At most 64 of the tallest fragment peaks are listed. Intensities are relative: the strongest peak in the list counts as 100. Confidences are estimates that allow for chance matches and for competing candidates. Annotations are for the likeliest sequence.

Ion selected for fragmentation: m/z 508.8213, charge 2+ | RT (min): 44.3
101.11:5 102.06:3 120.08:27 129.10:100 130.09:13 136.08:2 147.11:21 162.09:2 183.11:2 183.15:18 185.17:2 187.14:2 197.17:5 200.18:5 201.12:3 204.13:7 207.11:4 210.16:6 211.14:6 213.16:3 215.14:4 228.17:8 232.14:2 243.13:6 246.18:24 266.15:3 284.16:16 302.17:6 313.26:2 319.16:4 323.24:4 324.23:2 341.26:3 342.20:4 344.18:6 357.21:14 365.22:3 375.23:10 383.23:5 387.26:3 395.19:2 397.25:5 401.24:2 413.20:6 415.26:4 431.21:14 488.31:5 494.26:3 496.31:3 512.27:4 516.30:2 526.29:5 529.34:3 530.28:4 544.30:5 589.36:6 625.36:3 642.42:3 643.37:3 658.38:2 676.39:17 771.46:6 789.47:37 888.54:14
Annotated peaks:
* 147.11 = y1 +K
* 246.18 = y2 +V
* 375.23 = y3 +E
* 488.31 = y4 +I
* 589.36 = y5 +T
* 676.39 = y6 +S
* 789.47 = y7 +L
* 888.54 = y8 +V
* 228.17 = b2 +KV
* 341.26 = b3 +L
* 529.34 = b5 +ST
* 642.42 = b6 +I
* 771.46 = b7 +E
* 129.10 = y1-H2O
* 130.09 = y1-NH3
* 357.21 = y3-H2O
* 658.38 = y6-H2O
* 210.16 = b2-H2O
* 211.14 = b2-NH3
* 323.24 = b3-H2O
* 324.23 = b3-NH3
* 101.11 = a1
* 200.18 = a2
* 313.26 = a3
* 183.11 = internal LS-H2O
* 185.17 = internal VL-CO
* 187.14 = internal TI-CO
* 201.12 = internal LS
* 213.16 = internal VL
* 215.14 = internal TI
* 243.13 = internal IE
* 284.16 = internal LST-H2O
* 302.17 = internal LST
* 342.20 = internal IEV
* 344.18 = internal TIE
* 401.24 = internal VLST
* 415.26 = internal LSTI
* 431.21 = internal STIE
* 102.06 = imm. E
Putative peptide: KVLSTIEVK 50% / KVLSTLEVK 50%
Precursor neutral mass: 1015.628 Da

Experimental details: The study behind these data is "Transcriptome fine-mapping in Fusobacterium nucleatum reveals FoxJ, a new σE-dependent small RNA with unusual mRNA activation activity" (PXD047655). Origin (species): Fusobacterium nucleatum subsp. nucleatum ATCC 23726. Recorded for this sample: strain: ATCC 23726; material: cells; genome: NZ_CP028109.1. The digesting enzyme was trypsin. Data were collected with HCD fragmentation on Orbitrap Fusion.